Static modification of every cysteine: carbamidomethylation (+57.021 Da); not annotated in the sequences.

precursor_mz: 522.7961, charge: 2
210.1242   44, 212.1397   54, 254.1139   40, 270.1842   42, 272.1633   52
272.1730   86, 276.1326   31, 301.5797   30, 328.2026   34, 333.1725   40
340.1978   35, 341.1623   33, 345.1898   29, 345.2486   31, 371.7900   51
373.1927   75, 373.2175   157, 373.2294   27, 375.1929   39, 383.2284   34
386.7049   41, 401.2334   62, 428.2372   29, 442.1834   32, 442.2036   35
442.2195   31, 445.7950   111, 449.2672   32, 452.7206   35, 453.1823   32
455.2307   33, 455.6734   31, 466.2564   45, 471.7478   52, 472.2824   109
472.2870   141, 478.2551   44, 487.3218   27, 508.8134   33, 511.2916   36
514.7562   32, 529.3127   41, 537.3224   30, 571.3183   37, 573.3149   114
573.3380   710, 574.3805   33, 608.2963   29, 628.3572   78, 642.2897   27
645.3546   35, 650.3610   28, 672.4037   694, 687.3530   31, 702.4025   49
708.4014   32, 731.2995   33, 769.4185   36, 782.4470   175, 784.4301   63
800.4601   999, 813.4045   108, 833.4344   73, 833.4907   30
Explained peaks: 272.17: y2, 345.19: a3, 373.19: b3, 373.22: y3, 455.23: b4-NH3, 466.26: y8 2+, 472.29: y4, 573.31: b5, 573.34: y5, 672.40: y6, 782.45: y7-H2O, 800.46: y7
Proposed sequence: LMQVTVTPR
Chance of being right: 99%
Mods: none
Monoisotopic mass: 1043.5798 Da
Error: -2.0 ppm
Explained intensity: 60%
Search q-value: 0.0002
Protein match: DegQ-family trypsin-like serine prototease (CCNA_00738, A0A0H3C5F5)
Location: 349-357
Observed mass: 1043.578 Da
Stretches of unproven order: P8-R9

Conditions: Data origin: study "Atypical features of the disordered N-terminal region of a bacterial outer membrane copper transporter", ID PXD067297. The sample derives from Caulobacter vibrioides NA1000. Sample details: strain: NA1000; medium: PYE. The peptides come from proteins digested with trypsin. The instrument in this experiment was timsTOF Pro.